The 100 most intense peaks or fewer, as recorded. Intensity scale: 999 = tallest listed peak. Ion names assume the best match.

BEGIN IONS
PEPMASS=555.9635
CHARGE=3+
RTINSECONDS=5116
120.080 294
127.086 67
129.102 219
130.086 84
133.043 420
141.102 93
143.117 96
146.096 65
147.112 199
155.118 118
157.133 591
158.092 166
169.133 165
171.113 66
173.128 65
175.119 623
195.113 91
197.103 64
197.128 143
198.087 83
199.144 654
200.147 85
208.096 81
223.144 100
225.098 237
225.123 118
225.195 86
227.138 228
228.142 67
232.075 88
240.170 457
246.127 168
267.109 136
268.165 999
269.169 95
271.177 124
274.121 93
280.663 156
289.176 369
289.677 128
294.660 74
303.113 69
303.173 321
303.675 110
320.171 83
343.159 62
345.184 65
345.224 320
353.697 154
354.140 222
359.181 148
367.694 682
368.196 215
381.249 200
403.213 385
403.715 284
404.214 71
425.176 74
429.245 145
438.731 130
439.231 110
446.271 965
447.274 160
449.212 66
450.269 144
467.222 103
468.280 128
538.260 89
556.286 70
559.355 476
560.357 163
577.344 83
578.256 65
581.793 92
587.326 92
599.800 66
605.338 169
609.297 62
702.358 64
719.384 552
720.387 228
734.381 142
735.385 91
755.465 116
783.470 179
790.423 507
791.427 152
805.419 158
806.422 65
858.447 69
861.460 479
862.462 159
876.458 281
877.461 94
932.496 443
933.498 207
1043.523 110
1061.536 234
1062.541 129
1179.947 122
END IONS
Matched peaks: 133.043 Imm-C(cam), 143.117 internal GL-CO, 158.092 y1-NH3, 171.113 internal GL, 175.119 y1, 197.103 internal SH-CO, 225.098 internal SH, 232.075 internal AC[Carbamidomethyl], 240.170 a2, 246.127 internal C[Carbamidomethyl]I-CO, 267.109 internal HE, 268.165 b2, 269.169 b2 isotope, 271.177 y2-NH3, 274.121 internal C[Carbamidomethyl]I, 294.660 b5-NH3 2+, 303.113 internal AAC[Carbamidomethyl], 303.173 b5 2+, 303.675 b5 2+ isotope, 343.159 internal EAAA, 345.224 y3, 354.140 internal SHE, 359.181 b6-NH3 2+, 367.694 b6 2+, 368.196 b6 2+ isotope, 381.249 b3, 403.213 b7 2+, 403.715 b7 2+ isotope, 404.214 b7 2+ 2nd isotope, 425.176 internal SHEA, 429.245 y4-NH3, 438.731 b8 2+, 439.231 b8 2+ isotope, 446.271 y4, 447.274 y4 isotope, 450.269 b4-H2O, 467.222 internal ISHE, 468.280 b4, 559.355 y5, 560.357 y5 isotope, 577.344 a5, 587.326 b5-H2O, 599.800 y11 2+, 605.338 b5, 702.358 y6-NH3, 719.384 y6, 720.387 y6 isotope, 734.381 b6, 735.385 b6 isotope, 790.423 y7, 791.427 y7 isotope, 805.419 b7, 806.422 b7 isotope, 858.447 b8-H2O, 861.460 y8, 862.462 y8 isotope, 876.458 b8, 877.461 b8 isotope, 932.496 y9, 933.498 y9 isotope, 1043.523 y10-H2O, 1061.536 y10, 1062.541 y10 isotope
Peptide candidates:
* [Delta:H(2)C(2)]-LQISHEAAAC[Carbamidomethyl]ITGLR (90%)
Mods: an acetaldehyde adduct on the N-terminus and carbamidomethylation on C10 | Calculated mass: 1664.8668 Da | Precursor mass error: +1.1 ppm | Intensity explained: 72% | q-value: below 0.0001 | From protein: ATP-dependent RNA helicase A (DHX9, Q08211) | Location: 1090-1104 | Observed mass: 1664.869 Da

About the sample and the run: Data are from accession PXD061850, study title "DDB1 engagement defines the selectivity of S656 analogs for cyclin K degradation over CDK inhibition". Sample from Homo sapiens. Recorded for this sample: strain: OCI-AML5; material: cells. Enzymatic digestion was performed using trypsin. Run on Q Exactive HF, fragmented with HCD.